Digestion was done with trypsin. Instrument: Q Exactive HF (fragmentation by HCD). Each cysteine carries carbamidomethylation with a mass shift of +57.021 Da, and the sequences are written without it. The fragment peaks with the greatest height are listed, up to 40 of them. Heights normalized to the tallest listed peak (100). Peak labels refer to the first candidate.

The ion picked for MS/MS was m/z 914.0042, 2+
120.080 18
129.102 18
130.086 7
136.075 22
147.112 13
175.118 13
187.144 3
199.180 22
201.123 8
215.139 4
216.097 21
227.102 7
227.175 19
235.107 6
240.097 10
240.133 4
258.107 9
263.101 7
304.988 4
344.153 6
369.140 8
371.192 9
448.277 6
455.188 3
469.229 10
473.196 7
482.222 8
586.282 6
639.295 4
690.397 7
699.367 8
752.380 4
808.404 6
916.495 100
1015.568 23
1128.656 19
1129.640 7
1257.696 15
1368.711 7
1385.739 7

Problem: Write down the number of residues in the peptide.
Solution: The peptide has 16 residues.

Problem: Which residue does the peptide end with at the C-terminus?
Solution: K = lysine.

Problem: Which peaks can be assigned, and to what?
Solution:
ion	m/z
y8	916.50
y9	1015.57
a2	199.18
internal SQ	216.10
y10	1128.66
b2	227.18
y1-H2O	129.10
y11	1257.70
y1	147.11
internal PELE	469.23
internal QE-H2O	240.10
internal QEL	371.19
internal QE	258.11
b6	699.37
internal LS	201.12
y12-NH3	1368.71
y6	690.40
y1-NH3	130.09
internal PE	227.10
internal SQQE	473.20
y12	1385.74
y4	448.28
internal SQQ	344.15
internal TI	215.14
internal TI-CO	187.14

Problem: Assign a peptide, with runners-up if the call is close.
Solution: LLSQQELVPELESTIK
Probability: 0.99

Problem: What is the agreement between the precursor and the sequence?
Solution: Referenced to the computed m/z of 914.0091, the error is -5.4 ppm.

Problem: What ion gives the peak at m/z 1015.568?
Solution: m/z 1015.568 represents y9, namely the last 9 residues (VPELESTIK), charge 1+.

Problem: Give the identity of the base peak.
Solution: The annotation at m/z 916.495 is y8, which stands for the last 8 residues (PELESTIK), charge 1+.